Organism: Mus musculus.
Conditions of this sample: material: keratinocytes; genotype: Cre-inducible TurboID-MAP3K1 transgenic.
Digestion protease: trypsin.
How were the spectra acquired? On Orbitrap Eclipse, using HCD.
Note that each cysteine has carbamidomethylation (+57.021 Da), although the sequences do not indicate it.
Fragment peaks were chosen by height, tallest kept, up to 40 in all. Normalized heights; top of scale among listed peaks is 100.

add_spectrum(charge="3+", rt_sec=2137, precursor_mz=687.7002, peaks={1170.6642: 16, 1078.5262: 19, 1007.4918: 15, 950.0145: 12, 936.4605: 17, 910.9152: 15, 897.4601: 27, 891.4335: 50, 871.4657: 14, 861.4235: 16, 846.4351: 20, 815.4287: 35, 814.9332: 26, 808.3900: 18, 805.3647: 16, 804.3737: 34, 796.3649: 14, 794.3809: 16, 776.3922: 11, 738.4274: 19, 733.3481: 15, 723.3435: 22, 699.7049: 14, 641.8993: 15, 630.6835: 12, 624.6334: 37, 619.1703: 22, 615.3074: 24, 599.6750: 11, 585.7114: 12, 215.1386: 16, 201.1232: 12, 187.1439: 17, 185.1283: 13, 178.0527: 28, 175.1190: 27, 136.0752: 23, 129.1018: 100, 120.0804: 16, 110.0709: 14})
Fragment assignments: y1 175.1190, y6 723.3435, y7 794.3809, y8 891.4335, y15++ 814.9332, y16++ 871.4657, b11 1170.6642, imm(F) 120.0804, imm(Y) 136.0752, y15++ 13C 815.4287
Peptide: YGVLPDRGIAKPASADFQR
Conf.: 90%
Formula: C92H145N27O27 | Calculated mass: 2060.0803 Da | Precursor error: -0.8 ppm | Share of listed intensity explained: 29% | Backbone bonds with an ion: 6 of 18 | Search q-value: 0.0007 | Taxon: Mus musculus | Order taken from the database: Y1-V3, P5-K11, S14-Q18